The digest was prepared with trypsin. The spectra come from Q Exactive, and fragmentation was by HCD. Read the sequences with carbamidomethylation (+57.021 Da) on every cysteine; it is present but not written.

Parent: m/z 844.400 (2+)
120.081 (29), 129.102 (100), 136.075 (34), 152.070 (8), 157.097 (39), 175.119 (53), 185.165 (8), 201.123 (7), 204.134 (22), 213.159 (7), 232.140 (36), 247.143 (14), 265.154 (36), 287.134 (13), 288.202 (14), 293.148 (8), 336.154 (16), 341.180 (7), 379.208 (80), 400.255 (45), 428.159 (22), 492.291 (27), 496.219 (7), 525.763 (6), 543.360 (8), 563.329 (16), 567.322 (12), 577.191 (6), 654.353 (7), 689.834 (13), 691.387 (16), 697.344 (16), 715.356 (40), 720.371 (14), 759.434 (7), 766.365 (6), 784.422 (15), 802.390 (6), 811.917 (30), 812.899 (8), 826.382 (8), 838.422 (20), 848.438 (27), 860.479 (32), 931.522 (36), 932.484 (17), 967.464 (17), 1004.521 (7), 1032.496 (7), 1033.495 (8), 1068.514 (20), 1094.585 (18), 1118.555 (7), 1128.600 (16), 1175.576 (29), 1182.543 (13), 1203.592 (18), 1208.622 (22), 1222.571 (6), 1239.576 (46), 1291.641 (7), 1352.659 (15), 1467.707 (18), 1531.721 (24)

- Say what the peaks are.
  y1 175.12
y2 288.20
y5 543.36
y7 759.43
y8 860.48
y9 931.52
y10 1094.59
y11 1208.62
y14-18 1467.71
b6-17 577.19
immonium Y 136.08

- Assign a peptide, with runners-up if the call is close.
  {"SDGGYNYATTDLAALR": "high"}

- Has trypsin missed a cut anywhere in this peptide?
  None.

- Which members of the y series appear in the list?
  y1, y2, y5, y7, y8, y9, y10 and y11.